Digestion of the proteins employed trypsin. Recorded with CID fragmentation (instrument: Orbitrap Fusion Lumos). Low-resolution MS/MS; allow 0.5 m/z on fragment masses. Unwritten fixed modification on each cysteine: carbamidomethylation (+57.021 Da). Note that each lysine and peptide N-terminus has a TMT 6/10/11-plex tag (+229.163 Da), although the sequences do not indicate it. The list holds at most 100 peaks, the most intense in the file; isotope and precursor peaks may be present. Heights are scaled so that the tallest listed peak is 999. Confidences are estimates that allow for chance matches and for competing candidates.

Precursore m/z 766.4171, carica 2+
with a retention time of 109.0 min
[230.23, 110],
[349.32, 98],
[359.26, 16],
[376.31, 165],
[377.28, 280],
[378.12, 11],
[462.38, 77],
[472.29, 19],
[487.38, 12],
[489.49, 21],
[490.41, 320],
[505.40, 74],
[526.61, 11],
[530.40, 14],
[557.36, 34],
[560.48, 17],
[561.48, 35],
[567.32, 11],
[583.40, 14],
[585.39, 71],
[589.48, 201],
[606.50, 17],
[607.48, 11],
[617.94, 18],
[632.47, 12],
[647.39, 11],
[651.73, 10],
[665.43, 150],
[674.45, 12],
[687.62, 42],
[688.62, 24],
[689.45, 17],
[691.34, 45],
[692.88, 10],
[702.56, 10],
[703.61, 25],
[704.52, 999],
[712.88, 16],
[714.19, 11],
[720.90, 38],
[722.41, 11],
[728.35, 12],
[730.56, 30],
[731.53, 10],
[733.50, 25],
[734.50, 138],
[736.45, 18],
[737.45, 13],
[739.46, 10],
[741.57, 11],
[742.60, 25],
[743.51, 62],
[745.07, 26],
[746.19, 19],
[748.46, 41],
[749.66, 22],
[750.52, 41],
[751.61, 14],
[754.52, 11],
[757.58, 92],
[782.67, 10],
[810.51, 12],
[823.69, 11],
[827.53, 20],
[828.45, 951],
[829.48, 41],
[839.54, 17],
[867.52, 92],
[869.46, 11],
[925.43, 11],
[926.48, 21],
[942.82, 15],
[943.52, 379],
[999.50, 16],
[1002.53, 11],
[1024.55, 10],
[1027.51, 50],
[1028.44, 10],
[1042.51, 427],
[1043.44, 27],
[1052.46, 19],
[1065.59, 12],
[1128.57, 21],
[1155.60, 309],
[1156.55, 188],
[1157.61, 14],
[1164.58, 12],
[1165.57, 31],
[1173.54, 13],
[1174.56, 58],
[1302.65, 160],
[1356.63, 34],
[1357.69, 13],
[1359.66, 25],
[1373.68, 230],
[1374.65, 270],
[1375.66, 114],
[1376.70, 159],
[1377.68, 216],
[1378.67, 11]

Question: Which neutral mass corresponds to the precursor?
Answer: Applying (m/z − 1.00728) × 2 yields 1530.820 Da.

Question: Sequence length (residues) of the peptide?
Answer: A total of 8 residues.

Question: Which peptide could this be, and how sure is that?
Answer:
  FIVDYCEK - very high, 99%

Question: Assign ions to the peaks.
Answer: 349.32 a1; 376.31 y1; 377.28 b1; 378.12 b1 isotope; 462.38 a2; 490.41 b2; 505.40 y2; 561.48 a3; 589.48 b3; 665.43 y3; 704.52 b4; 757.58 precursor-H2O++; 828.45 y4; 829.48 y4 isotope; 867.52 b5; 926.48 y5-NH3; 943.52 y5; 1027.51 b6; 1028.44 b6 isotope; 1042.51 y6; 1043.44 y6 isotope; 1128.57 a7; 1155.60 y7

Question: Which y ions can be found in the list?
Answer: y1, y2, y3, y4, y5, y6 and y7.

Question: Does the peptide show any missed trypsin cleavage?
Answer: It has none.

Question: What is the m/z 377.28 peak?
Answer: The signal at m/z 377.28 corresponds to b1, namely the first residue (F), charge 1+.

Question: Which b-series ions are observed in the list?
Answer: b1, b2, b3, b4, b5 and b6.